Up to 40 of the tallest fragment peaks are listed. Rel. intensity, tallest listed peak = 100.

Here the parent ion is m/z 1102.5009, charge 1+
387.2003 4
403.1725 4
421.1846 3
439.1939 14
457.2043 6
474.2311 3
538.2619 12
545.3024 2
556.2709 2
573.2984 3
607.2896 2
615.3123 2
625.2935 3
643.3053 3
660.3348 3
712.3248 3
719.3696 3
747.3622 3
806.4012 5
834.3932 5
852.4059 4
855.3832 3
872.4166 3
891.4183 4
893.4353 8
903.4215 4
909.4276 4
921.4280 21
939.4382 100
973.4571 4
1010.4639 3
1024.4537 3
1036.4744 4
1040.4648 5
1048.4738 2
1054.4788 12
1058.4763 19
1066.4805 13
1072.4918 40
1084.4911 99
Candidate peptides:
- [+42.0106]-STRSVSSSSY [near certain, 99%]
Modifications: acetylation on the N-terminus | Molecular formula: C44H71N13O20 | Cleavages seen: 9 of 9 | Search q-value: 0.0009 | Protein: Vimentin (VIM, P08670) | Position in protein: 2-11 | Organism: Homo sapiens | Neutral mass: 1101.494 Da | Order not shown by the fragments: none
Fragment ions:
m/z 387.2003: b3
m/z 474.2311: b4
m/z 545.3024: a5
m/z 556.2709: b5-NH3
m/z 573.2984: b5
m/z 643.3053: b6-NH3
m/z 660.3348: b6
m/z 719.3696: a7
m/z 747.3622: b7
m/z 806.4012: a8
m/z 834.3932: b8
m/z 855.3832: y8-NH3
m/z 872.4166: y8
m/z 893.4353: a9
m/z 903.4215: b9-H2O
m/z 921.4280: b9
m/z 973.4571: y9
m/z 1084.4911: parent-H2O

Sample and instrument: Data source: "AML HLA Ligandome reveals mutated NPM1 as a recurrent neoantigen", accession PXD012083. The sample originates from Homo sapiens. Conditions of this sample: material: peripheral blood mononuclear cells; clinical group: acute myeloid leukemia; extract: HLA-bound peptides (immunoprecipitation). Measurement was carried out with no protease digestion. The fragmentation method was CID.